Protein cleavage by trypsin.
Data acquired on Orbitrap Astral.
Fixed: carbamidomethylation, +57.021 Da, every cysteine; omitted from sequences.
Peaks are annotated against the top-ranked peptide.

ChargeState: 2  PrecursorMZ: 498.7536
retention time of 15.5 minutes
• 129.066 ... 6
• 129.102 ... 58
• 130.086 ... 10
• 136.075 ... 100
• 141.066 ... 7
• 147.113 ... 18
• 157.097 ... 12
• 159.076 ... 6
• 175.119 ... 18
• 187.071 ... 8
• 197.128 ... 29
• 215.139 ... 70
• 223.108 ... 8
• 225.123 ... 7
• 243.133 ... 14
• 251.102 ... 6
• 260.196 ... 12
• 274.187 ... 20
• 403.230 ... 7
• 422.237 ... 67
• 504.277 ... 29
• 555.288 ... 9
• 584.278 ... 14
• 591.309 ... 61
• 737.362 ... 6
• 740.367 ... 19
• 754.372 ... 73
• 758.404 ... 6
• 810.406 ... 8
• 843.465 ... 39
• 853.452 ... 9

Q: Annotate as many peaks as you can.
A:
175.119	y1
274.187	y2
403.230	y3
504.277	y4
591.309	y5
754.372	y6
243.133	b2
225.123	b2-H2O
215.139	a2
223.108	internal-YS-CO
251.102	internal-YS
136.075	imm Y

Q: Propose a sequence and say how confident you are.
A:
1. EIYSTEVR [99%]

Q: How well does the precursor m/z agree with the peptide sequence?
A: The calculated m/z is 498.7535, so the error is +0.3 ppm.

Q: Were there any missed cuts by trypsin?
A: No, none.

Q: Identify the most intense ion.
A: m/z 136.075 is identified as imm Y, representing the immonium ion of tyrosine.